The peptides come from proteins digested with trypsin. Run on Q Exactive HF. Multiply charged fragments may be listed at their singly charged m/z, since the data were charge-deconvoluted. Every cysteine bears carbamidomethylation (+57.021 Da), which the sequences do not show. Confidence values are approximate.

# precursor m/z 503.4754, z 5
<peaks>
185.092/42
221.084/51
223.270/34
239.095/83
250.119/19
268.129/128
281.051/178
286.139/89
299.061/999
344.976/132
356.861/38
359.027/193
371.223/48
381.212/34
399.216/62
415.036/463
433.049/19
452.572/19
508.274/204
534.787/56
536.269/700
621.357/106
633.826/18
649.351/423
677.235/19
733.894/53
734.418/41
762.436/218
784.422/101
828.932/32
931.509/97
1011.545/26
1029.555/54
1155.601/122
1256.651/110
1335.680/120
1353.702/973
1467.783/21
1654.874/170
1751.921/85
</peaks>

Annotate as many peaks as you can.
185.092	int. PS
268.129	int. PST-H2O
286.139	int. PST
356.861	y9^3+
508.274	a4
534.787	y9^2+
536.269	b4
621.357	a5
649.351	b5
733.894	y13^2+
762.436	b6
784.422	y14^2+
931.509	y8
1029.555	b9-H2O
1155.601	y10
1256.651	y11
1335.680	y12-H2O
1353.702	y12
1654.874	y15
1751.921	y16

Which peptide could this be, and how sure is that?
RNQHLLPSTLPTSHGYVSPRPR (99%)

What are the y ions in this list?
y8, y9, y10, y11, y12, y13, y14, y15 and y16.

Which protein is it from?
Aminotransferase class V domain-containing protein (BJF96_g8116, A0AA44WD19), residues 276 to 297 (not unique: other genes encoding it, 1).

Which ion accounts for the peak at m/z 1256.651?
The annotation at m/z 1256.651 is y11, which stands for the last 11 residues (TSHGYVSPRPR), charge 1+.

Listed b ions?
b4, b5 and b6.